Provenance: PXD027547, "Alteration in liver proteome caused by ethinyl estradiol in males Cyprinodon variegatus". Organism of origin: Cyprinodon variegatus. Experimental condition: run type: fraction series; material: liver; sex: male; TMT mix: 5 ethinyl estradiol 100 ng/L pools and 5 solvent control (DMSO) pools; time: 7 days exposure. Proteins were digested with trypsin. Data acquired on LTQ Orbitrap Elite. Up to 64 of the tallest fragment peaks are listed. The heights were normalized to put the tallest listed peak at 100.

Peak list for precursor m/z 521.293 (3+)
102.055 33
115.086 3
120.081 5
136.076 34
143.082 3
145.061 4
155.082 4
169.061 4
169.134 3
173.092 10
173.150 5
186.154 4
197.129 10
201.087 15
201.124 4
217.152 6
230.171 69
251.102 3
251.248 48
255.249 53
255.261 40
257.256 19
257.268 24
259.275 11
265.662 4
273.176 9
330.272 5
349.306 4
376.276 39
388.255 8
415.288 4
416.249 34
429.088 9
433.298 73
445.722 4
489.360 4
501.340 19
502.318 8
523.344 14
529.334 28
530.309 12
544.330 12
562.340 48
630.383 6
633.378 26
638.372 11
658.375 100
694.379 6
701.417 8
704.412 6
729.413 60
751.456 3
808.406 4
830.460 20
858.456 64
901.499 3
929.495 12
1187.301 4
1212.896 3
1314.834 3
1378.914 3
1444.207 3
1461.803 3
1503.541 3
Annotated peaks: 376.276 is y1, 433.298 is y2, 217.152 is y2^2, 562.340 is y3, 633.378 is y4, 704.412 is y5, 416.249 is b1, 529.334 is b2, 658.375 is b3, 729.413 is b4, 858.456 is b5, 929.495 is b6, 415.288 is y2-H2O, 544.330 is y3-H2O, 388.255 is a1, 501.340 is a2, 630.383 is a3, 701.417 is a4, 830.460 is a5, 901.499 is a6, 115.086 is internal AA-CO, 143.082 is internal AA, 173.092 is internal EA-CO, 201.087 is internal EA, 102.055 is Imm-E, 230.171 is intact tag
ID: (tmt)-WIEAEAAEGK(tmt)
Estimated confidence: 99%
Alternative assignments: n/a
PTMs: a TMT 6/10/11-plex tag on the N-terminus and a TMT 6/10/11-plex tag on K10
Calculated monoisotopic mass: 1560.8554 Da
Matched intensity: 64%
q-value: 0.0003
Precursor neutral mass: 1560.857 Da
Stretches of unproven order: none